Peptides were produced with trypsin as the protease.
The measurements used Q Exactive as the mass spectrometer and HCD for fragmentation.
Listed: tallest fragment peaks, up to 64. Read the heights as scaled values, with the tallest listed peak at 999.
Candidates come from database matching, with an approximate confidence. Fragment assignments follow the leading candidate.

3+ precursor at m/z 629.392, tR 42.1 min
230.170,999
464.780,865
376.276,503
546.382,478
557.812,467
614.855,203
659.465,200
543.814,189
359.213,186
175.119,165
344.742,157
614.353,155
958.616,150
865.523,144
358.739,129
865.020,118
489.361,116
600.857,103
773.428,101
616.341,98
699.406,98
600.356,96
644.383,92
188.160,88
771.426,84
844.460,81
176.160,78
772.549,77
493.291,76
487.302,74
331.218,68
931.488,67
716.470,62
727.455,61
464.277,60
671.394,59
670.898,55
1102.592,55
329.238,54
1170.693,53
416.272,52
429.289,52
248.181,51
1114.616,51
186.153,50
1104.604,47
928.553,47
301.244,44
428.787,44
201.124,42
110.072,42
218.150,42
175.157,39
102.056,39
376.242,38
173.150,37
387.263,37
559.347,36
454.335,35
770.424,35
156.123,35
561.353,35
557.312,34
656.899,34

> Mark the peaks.
376.28 -> y1, 489.36 -> y2, 546.38 -> y3, 659.47 -> y4, 772.55 -> y5, 958.62 -> y7, 1170.69 -> y9, 359.21 -> b1, 716.47 -> b2, 358.74 -> b2^2, 928.55 -> b4, 464.78 -> b4^2, 493.29 -> b5^2, 1114.62 -> b6, 557.81 -> b6^2, 614.35 -> b7^2, 670.90 -> b8^2, 699.41 -> b9^2, 331.22 -> a1, 102.06 -> Imm-E, 230.17 -> intact tag, 614.86 -> b7^2 iso1, 671.39 -> b8^2 iso1

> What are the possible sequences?
(+229.16)-EK(+229.16)PDGELLGIK(+229.16) (confidence 0.99)

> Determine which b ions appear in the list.
b1, b2, b4, b5, b6, b7, b8 and b9.

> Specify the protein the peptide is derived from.
Treacle protein (Tcof1, O08784), residues 1250 to 1260.

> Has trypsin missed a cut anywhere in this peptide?
None.

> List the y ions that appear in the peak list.
y1, y2, y3, y4, y5, y7 and y9.